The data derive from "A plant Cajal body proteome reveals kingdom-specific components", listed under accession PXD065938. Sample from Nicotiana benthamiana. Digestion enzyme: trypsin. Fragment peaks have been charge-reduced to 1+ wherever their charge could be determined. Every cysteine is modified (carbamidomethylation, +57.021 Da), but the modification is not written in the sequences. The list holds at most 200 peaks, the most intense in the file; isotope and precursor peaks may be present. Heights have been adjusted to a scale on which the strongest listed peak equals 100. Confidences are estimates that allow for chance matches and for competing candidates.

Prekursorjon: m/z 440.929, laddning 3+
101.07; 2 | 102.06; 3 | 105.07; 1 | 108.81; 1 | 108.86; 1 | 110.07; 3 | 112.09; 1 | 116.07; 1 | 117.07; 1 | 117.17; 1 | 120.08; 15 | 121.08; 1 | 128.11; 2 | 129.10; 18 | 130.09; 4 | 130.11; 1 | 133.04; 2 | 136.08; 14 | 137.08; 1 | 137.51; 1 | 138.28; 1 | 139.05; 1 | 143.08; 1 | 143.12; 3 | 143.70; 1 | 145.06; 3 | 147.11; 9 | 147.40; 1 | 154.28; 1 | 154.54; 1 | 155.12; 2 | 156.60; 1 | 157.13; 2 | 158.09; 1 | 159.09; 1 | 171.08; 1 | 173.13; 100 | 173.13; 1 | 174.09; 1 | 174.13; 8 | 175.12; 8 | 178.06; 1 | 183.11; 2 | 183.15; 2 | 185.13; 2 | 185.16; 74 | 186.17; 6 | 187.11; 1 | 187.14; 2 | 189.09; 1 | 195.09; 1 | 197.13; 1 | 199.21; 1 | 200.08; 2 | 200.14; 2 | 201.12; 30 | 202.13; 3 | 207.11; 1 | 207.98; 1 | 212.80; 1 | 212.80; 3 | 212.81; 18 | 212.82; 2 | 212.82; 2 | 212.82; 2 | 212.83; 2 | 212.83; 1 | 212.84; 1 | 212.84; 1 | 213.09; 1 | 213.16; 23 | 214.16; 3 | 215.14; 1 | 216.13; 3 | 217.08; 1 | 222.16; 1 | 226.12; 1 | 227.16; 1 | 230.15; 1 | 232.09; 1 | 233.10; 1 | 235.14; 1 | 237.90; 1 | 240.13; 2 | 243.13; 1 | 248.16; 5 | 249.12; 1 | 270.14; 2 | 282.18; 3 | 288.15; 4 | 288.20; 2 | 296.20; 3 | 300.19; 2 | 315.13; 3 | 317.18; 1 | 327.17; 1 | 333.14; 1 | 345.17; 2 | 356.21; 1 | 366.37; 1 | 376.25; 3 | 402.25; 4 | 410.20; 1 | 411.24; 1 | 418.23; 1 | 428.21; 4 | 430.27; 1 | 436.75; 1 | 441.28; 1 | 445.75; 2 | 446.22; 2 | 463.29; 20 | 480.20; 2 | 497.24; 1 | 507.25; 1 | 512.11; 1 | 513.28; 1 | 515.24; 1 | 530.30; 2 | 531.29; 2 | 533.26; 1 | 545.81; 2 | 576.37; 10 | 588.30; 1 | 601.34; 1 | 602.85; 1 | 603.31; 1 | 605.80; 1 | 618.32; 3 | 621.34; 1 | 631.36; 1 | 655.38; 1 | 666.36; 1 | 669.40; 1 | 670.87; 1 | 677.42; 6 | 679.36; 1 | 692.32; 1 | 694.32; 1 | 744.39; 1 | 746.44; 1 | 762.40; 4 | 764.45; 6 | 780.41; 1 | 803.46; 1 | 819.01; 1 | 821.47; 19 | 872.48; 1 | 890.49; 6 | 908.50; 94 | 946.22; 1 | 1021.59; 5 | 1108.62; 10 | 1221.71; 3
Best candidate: VLSISGSTISKTK
Match probability: 0.99
Theoretical neutral mass: 1319.7660 Da | Observed mass: 1319.765 Da | Residues the ladder does not order: none
Assignments: y2-NH3++ (116.07), internal SG-CO (117.07), y1-H2O (129.10), y1-NH3 (130.09), y1-H2O iso1 (130.11), internal SG (145.06), y1 (147.11), internal ST-H2O (171.08), internal LS-CO (173.13), internal LS-CO iso1 (174.13), internal LS-H2O (183.11), a2 (185.16), a2 iso1 (186.17), internal TI-CO (187.14), internal ST (189.09), internal TI-H2O (197.13), internal LS (201.12), internal LS iso1 (202.13), b2 (213.16), b2 iso1 (214.16), internal TI (215.14), internal SK (216.13), y2-H2O (230.15), internal SGS (232.09), y2 (248.16), internal SIS-H2O (270.14), b3-H2O (282.18), internal SIS (288.15), b3 (300.19), internal SKT (317.18), internal SGST (333.14), y3 (376.25), y8++ (411.24), internal TISK (430.27), y9-H2O++ (445.75), y4 (463.29), y11-H2O++ (545.81), y5 (576.37), y6 (677.42), y7-H2O (746.44), y7 (764.45), y8-H2O (803.46), y8 (821.47), y9-H2O (890.49), y9 (908.50), y10 (1021.59), y11 (1108.62), y12 (1221.71)